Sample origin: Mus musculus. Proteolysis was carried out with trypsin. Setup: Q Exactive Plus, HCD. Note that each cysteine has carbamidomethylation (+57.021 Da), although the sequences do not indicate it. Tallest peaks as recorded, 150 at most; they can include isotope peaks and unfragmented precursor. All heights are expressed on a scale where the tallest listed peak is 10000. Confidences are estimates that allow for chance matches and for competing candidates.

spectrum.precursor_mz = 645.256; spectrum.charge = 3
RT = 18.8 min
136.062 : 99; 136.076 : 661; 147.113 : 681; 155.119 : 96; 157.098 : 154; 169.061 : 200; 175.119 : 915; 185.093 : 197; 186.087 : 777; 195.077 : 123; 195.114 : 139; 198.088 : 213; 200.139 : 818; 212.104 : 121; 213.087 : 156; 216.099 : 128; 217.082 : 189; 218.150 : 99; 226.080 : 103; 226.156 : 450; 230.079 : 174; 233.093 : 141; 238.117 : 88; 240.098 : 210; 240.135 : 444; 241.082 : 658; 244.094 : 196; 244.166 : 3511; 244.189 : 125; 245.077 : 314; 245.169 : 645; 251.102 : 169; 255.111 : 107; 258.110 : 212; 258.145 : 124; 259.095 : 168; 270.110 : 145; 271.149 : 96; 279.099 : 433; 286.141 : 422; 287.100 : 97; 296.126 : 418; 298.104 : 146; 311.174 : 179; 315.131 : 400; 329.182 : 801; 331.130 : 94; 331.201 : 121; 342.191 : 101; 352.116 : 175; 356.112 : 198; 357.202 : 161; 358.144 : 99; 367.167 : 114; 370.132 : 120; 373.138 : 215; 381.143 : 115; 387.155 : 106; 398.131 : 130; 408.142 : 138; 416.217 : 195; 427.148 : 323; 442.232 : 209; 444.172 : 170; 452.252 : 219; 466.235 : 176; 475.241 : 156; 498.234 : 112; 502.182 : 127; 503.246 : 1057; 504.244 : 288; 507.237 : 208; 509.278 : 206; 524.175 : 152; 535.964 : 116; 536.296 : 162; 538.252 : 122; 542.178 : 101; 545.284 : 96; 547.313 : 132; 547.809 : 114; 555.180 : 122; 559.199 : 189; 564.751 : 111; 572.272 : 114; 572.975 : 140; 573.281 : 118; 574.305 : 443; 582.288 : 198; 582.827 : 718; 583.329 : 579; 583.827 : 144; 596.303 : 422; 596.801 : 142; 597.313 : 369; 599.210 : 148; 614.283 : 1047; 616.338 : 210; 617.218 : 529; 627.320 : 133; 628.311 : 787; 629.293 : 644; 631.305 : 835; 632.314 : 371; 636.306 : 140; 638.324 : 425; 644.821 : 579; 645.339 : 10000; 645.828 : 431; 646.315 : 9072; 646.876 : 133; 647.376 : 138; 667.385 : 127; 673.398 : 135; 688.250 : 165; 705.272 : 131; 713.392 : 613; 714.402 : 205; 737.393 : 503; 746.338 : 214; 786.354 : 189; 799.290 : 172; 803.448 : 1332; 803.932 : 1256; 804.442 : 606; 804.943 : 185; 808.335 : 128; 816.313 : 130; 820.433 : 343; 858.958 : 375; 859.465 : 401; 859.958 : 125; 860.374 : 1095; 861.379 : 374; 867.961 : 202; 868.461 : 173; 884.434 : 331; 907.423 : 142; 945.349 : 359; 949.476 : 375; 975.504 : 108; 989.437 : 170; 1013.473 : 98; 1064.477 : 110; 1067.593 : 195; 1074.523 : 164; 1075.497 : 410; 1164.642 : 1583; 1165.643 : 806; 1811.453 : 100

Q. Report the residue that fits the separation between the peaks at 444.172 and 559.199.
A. They sit 115.027 apart, and that matches aspartate (D) (residue mass 115.027).

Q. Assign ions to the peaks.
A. y1 +K at 147.11 | y2 +P at 244.17 | y4 +GD at 416.22 | y5 +S at 503.25 | y7 +GA at 631.31 | y8 +D at 746.34 | y10 +GG at 860.37 | b2 +AN at 186.09 | b3 +E at 315.13 | b4 +E at 444.17 | b5 +D at 559.20 | b6 +E at 688.25 | b7 +Q at 816.31 | b8 +E at 945.35 | y2-H2O at 226.16 | y7-NH3 at 614.28 | b2-NH3 at 169.06 | b3-NH3 at 298.10 | b4-NH3 at 427.15 | b5-NH3 at 542.18 | internal GAS-H2O at 198.09 | internal GAS at 216.10 | internal GGD at 230.08 | internal EGG at 244.09 | internal GDP at 270.11 | internal GGDG at 287.10 | internal NEE at 373.14 | internal EQE at 387.16 | internal EDEQ at 502.18 | y2 M+1 at 245.17 | y5 M+1 at 504.24 | y7 M+1 at 632.31 | y10 M+1 at 861.38

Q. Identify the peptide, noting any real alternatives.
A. ANEEDEQEEGGDGASGDPK
Confidence: 0.99

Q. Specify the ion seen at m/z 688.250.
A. The ion observed at m/z 688.250 is b6. It represents the first 6 residues (ANEEDE), charge 1+.